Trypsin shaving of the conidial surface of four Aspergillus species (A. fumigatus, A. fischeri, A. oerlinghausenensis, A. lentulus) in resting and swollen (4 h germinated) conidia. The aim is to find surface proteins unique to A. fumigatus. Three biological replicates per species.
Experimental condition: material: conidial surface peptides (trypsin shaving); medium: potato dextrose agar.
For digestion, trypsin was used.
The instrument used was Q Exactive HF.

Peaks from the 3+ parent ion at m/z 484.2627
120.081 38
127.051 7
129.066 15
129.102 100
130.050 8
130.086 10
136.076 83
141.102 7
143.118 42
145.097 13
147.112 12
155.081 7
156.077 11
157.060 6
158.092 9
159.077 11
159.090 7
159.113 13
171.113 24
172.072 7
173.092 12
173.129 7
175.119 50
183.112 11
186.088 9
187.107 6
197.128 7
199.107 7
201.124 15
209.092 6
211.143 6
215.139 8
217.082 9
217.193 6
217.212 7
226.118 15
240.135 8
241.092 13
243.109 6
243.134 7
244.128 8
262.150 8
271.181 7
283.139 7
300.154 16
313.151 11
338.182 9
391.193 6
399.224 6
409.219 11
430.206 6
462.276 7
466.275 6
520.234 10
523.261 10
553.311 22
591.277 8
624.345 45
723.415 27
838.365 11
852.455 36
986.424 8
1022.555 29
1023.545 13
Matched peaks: 136.08 imm(Y), 175.12 y1, 624.35 y5, 852.46 y7, 1022.56 y9, 723.42 y6, 553.31 y4, 300.15 int GLE, 129.07 b2, 226.12 int SVG-H2O, 338.18 y2, 158.09 y1-NH3, 244.13 int SVG, 399.22 int VGLE, 466.28 y3, 243.11 b3
Proposed sequence: AGNSVGLEVASKYR
Probability correct: 0.90
Modifications: none
Formula: C62H103N19O21
Precursor mass error: +6.0 ppm